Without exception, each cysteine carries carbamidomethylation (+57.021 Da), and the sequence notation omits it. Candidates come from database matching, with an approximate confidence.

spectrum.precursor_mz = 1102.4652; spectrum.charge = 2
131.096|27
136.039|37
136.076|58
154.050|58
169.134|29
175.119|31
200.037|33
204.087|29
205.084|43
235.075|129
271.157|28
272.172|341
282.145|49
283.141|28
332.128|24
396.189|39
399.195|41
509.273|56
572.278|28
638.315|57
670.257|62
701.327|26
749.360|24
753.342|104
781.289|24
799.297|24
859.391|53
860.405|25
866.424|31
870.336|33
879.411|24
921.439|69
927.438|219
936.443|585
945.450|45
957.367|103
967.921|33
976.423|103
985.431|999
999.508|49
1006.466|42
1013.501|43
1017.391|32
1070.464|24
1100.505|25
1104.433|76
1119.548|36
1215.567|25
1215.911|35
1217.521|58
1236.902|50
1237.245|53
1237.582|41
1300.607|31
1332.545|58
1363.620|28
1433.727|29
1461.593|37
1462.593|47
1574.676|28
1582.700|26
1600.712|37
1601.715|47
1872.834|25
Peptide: SM[Oxidation]PPSNLEDLFSAEGSSS[Phospho]PR [75%]; or SM[Oxidation]PPSNLEDLFSAEGS[Phospho]SSPR [10%]; or SM[Oxidation]PPSNLEDLFSAEGSS[Phospho]SPR [10%]
Positional isomers that this scan does not fully resolve.
Taxon: Arabidopsis thaliana
Annotation (best match):
m/z 175.12: y1
m/z 272.17: y2
m/z 670.26: y6
m/z 799.30: y7
m/z 870.34: y8
m/z 957.37: y9
m/z 1104.43: y10
m/z 1217.52: y11
m/z 1332.55: y12
m/z 1461.59: y13
m/z 1574.68: y14
m/z 985.43: y18^2
m/z 235.08: b2
m/z 332.13: b3
m/z 572.28: y6-H3PO4
m/z 701.33: y7-H3PO4
m/z 781.29: y7-H2O
m/z 859.39: y9-H3PO4
m/z 1006.47: y10-H3PO4
m/z 1119.55: y11-H3PO4
m/z 1363.62: y13-H3PO4
m/z 936.44: y18-H3PO4^2
m/z 976.42: y18-H2O^2
m/z 1070.46: precursor-CH4SO^2
m/z 282.15: int(PPS)
m/z 396.19: int(PPSN)
m/z 509.27: int(PPSNL)
m/z 638.32: int(PPSNLE)
m/z 860.41: y9-H3PO4 13C
m/z 1462.59: y13 13C

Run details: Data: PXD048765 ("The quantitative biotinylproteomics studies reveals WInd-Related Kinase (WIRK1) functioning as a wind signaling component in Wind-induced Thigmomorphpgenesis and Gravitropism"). Organism of origin: Arabidopsis thaliana. Recorded for this sample: material: aerial parts; treatment: wind 4 m/s for 5 min; genotype: MKK1-TurboID transgenic. The instrument was Orbitrap Fusion Lumos.